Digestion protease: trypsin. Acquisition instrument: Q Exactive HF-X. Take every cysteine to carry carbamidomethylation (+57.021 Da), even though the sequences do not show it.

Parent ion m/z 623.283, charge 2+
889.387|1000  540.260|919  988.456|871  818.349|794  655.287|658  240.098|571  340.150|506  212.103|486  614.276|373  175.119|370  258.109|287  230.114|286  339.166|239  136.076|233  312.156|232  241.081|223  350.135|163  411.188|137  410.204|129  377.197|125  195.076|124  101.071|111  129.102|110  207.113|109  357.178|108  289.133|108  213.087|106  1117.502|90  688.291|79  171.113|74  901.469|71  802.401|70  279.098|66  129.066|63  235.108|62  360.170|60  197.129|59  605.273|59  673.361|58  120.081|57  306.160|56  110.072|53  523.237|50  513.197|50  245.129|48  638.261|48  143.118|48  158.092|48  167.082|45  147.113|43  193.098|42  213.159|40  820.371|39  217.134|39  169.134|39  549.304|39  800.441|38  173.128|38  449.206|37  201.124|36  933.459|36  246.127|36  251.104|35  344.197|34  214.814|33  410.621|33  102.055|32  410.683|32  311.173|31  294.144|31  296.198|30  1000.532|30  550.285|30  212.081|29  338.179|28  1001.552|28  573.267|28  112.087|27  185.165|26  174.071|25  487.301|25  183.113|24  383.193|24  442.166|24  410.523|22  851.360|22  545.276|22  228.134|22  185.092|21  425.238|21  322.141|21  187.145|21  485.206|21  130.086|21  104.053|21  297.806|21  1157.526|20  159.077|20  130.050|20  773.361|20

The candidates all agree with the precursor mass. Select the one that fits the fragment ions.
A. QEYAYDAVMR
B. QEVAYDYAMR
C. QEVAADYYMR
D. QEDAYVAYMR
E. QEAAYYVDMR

B fits best. Matched ions (b and y): 5 for A, 11 for B, 9 for C, 7 for D and 5 for E.

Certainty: 0.99
Ion assignments:
mz,ion
175.119,y1
306.160,y2
377.197,y3
540.260,y4
655.287,y5
818.349,y6
889.387,y7
988.456,y8
1117.502,y9
258.109,b2
357.178,b3
158.092,y1-NH3
289.133,y2-NH3
360.170,y3-NH3
523.237,y4-NH3
638.261,y5-NH3
240.098,b2-H2O
241.081,b2-NH3
339.166,b3-H2O
340.150,b3-NH3
410.204,b4-H2O
411.188,b4-NH3
573.267,b5-H2O
688.291,b6-H2O
851.360,b7-H2O
101.071,a1
230.114,a2
614.276,parent-H2O 2+
143.118,internal VA-CO
171.113,internal VA
207.113,internal AY-CO
235.108,internal AY
251.104,internal YD-CO
279.098,internal YD
350.135,internal AYD
449.206,internal VAYD
513.197,internal AYDY
102.055,imm. E
104.053,imm. M
112.087,imm. R-NH3
136.076,imm. Y